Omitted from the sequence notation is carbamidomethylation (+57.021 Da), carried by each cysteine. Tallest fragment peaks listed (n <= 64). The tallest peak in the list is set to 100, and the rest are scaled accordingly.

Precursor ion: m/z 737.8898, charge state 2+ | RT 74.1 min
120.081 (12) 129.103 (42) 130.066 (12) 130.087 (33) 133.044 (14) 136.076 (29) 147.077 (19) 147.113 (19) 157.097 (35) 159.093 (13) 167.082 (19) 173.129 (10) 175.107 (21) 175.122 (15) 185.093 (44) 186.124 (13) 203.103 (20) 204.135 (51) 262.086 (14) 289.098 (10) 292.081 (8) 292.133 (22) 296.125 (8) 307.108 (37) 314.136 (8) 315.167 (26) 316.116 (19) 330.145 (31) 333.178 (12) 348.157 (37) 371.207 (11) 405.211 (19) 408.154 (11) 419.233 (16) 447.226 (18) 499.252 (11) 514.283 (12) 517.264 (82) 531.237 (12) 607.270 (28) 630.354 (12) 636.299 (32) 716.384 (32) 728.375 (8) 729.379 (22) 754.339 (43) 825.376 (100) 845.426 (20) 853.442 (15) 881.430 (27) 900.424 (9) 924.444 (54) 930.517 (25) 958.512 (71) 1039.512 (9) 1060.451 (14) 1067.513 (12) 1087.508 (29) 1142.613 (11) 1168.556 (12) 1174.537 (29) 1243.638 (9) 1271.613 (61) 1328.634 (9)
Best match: [Carbamyl]-LSNRPAYLPSEGK
Match probability: 90%
Modifications: carbamylation on the N-terminus | Formula: C64H103N19O21 | Mass error: +5.1 ppm | Backbone bonds with an ion: 6 of 12 | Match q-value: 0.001 | Order not fixed by the main ion series: S2-Y7, P9-S10
Marked peaks: y1 147.113, y2 204.135, y3 333.178, y5 517.264, y6 630.354, b1 157.097, b7 845.426, b8 958.512, b10 1142.613, y1-NH3 130.087, y2-H2O 186.124, y3-H2O 315.167, y5-H2O 499.252, a1 129.103, a8 930.517, precursor-NH3^2 729.379, internal PSE-H2O 296.125, internal PSE 314.136, imm(Y) 136.076

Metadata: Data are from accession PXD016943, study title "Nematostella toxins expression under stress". Sampled organism(s): Nematostella vectensis. The sample: material: whole polyps (3 females pooled); strain: North Carolina population; treatment: control (20 °C, normal conditions). Digestion was done with trypsin. Fragment spectra were generated by HCD and measured on Q Exactive.